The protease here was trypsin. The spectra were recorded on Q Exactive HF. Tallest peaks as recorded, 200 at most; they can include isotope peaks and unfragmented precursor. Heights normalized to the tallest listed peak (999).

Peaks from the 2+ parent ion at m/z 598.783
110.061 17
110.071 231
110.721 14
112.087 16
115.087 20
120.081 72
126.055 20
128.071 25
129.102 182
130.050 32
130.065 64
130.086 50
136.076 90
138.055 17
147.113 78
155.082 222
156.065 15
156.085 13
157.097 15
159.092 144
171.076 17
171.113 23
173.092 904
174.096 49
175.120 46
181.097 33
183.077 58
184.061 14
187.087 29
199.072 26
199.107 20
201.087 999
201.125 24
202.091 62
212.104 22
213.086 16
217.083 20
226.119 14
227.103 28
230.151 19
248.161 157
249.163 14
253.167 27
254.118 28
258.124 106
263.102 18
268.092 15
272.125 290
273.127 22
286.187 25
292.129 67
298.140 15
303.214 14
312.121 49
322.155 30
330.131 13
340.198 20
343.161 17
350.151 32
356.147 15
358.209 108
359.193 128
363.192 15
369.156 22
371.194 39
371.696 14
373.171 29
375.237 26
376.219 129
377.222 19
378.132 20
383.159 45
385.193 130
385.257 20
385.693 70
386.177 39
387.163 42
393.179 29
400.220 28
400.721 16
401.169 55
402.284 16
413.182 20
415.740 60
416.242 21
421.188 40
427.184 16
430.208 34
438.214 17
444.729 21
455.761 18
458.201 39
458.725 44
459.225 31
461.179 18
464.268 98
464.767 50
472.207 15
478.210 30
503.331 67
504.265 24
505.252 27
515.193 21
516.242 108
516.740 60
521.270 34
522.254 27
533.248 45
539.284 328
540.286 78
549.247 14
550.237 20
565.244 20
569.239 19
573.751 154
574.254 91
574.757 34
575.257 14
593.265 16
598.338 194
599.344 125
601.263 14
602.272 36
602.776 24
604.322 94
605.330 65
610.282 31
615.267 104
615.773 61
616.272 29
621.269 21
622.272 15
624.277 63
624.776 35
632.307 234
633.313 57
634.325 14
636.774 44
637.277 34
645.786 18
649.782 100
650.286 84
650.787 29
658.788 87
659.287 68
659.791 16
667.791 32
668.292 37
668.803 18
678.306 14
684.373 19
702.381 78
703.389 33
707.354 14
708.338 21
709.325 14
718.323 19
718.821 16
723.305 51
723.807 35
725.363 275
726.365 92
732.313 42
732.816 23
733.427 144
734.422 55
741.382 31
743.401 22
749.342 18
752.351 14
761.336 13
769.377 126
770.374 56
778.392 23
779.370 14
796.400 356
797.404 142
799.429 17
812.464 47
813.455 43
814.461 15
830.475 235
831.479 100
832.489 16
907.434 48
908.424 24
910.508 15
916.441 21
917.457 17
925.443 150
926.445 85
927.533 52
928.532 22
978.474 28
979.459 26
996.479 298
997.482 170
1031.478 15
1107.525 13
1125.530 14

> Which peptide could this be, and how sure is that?
1) AEAEAWYQTK (high, 99%)

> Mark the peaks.
147.113 is y1, 248.161 is y2, 376.219 is y3, 539.284 is y4, 725.363 is y5, 796.400 is y6, 925.443 is y7, 996.479 is y8, 1125.530 is y9, 201.087 is b2, 272.125 is b3, 401.169 is b4, 472.207 is b5, 129.102 is y1-H2O, 130.086 is y1-NH3, 230.151 is y2-H2O, 358.209 is y3-H2O, 359.193 is y3-NH3, 521.270 is y4-H2O, 522.254 is y4-NH3, 707.354 is y5-H2O, 708.338 is y5-NH3, 778.392 is y6-H2O, 779.370 is y6-NH3, 907.434 is y7-H2O, 908.424 is y7-NH3, 978.474 is y8-H2O, 979.459 is y8-NH3, 183.077 is b2-H2O, 383.159 is b4-H2O, 173.092 is a2, 373.171 is a4, 258.124 is internal AW, 292.129 is internal YQ, 312.121 is internal EAE-H2O, 322.155 is internal WY-CO, 330.131 is internal EAE, 350.151 is internal WY, 393.179 is internal YQT, 421.188 is internal AWY, 458.201 is internal AEAW, 478.210 is internal WYQ, 549.247 is internal AWYQ, 136.076 is Imm-Y, 159.092 is Imm-W, 174.096 is a2 13C, 202.091 is b2 13C, 249.163 is y2 13C, 273.127 is b3 13C, 377.222 is y3 13C, 540.286 is y4 13C, 726.365 is y5 13C, 797.404 is y6 13C, 926.445 is y7 13C, 997.482 is y8 13C

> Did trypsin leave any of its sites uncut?
Missed sites: 0.